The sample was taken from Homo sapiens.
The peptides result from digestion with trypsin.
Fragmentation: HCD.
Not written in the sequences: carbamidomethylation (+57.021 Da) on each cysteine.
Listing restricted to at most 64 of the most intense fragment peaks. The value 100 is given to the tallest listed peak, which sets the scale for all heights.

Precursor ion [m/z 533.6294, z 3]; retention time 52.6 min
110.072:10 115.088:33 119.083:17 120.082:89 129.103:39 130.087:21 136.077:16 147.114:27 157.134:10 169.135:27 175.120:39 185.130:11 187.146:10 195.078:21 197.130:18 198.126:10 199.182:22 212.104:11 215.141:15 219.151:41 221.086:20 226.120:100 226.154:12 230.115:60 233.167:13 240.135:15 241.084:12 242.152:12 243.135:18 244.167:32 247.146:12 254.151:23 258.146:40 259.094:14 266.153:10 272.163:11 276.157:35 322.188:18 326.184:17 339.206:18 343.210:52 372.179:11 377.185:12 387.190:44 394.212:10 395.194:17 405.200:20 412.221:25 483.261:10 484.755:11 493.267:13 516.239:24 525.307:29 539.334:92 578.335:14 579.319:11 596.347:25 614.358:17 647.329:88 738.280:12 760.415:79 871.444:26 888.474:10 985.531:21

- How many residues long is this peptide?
  Residues: 14.

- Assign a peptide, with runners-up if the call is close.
  TQLASLPQIIEEEK
Posterior probability: 99%

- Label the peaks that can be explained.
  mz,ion
147.114,y1 +K
276.157,y2 +E
405.200,y3 +E
647.329,y5 +IE
760.415,y6 +I
888.474,y7 +Q
985.531,y8 +P
493.267,y8^2
230.115,b2 +TQ
614.358,b6
129.103,y1-18
130.087,y1-17
258.146,y2-18
387.190,y3-18
516.239,y4-18
871.444,y7-17
484.755,y8-17^2
212.104,b2-18
483.261,b5-18
596.347,b6-18
254.151,int. LAS-18
272.163,int. LAS
339.206,int. LPQ
372.179,int. IEE

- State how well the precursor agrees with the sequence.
  m/z calculated: 533.6260. Resulting error: +6.3 ppm.